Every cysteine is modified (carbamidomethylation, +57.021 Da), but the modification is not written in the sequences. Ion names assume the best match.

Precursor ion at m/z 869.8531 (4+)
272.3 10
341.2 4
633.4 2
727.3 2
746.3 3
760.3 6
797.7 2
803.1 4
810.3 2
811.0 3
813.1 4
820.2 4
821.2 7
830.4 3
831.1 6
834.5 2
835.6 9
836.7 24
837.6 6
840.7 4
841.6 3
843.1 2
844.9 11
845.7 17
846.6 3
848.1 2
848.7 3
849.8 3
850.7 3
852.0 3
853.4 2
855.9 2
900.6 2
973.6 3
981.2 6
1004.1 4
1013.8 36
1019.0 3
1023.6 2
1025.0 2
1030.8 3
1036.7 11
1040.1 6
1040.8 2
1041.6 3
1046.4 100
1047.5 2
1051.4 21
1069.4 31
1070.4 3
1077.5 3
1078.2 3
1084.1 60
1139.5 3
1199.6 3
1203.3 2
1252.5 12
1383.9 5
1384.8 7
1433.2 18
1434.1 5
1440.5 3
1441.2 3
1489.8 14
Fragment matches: 272.3 y2; 1139.5 y18^2; 1252.5 y20^2; 835.6 y20^3; 1046.4 y26^3; 1084.1 y27^3; 341.2 b3; 973.6 b9; 1199.6 b11; 1069.4 b27^3; 1051.4 y27-H3PO4^3; 1036.7 b27-H3PO4^3; 1013.8 y25^3 or y26-H3PO4^3; 845.7 precursor-H3PO4^4
Best hit: VQIPVSHPDPEPVS[Phospho]DNEDDS[Phospho]YDEEVHDPR
Match probability: 60%
Next best: VQIPVSHPDPEPVS[Phospho]DNEDDSY[Phospho]DEEVHDPR (25%); VQIPVSHPDPEPVSDNEDDS[Phospho]Y[Phospho]DEEVHDPR (10%)
Protein: Tight junction protein 1 (Tjp1, P39447); Position in protein: 112-140; Measured neutral mass: 3475.383 Da

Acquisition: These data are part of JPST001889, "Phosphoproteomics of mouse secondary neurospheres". The sample was prepared from Mus musculus. The study asks whether chitinase-like protein 3 (CHIL3), secreted by endothelial colony-forming cells, acts as a niche factor for neural stem cells. Mouse secondary neurospheres were cultured with recombinant CHIL3 or with control medium plus FGF-2 and EGF for 3 or 7 days, and their phosphoproteomes were compared by label-free nanoLC-MS/MS. Protease used: trypsin. What were the spectra measured on? LTQ Orbitrap. MS2 resolution: low (0.5 m/z tolerance).